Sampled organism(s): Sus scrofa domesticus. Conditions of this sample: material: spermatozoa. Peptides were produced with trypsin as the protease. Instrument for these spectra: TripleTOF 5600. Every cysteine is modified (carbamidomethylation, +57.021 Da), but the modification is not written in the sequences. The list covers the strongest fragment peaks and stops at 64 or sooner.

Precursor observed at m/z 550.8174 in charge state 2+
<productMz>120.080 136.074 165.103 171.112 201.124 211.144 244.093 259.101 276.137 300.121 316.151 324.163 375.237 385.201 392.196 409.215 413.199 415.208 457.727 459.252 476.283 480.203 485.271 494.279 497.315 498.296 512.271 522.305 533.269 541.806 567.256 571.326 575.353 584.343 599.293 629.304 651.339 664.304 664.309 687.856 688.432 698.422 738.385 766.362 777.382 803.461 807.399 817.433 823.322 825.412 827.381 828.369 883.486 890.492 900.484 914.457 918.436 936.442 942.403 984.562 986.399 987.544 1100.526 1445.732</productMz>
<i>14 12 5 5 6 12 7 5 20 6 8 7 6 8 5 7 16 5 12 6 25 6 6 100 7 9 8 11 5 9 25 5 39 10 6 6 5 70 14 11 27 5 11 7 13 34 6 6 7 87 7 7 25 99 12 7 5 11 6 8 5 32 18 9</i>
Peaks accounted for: y3 +TVR (375.237) | y4 +T (476.283) | y5 +V (575.353) | y6 +I (688.432) | y7 +D (803.461) | y8 +S (890.492) | y9 +P (987.544) | y9++ (494.279) | b2 +LP (211.144) | b4 +SD (413.199) | y4-NH3 (459.252) | y9-H2O++ (485.271) | parent-H2O++ (541.806) | VT internal (201.124) | PSD internal (300.121) | SDI internal (316.151) | PSDIV internal (512.271)
Proposed peptide: LPSDIVTTVR, probability 99%
Modifications: none
Formula: C48H85N13O16
Calculated monoisotopic mass: 1099.6237 Da
Precursor mass error: -3.2 ppm
Intensity explained: 44%
Bonds covered: 7 of 9
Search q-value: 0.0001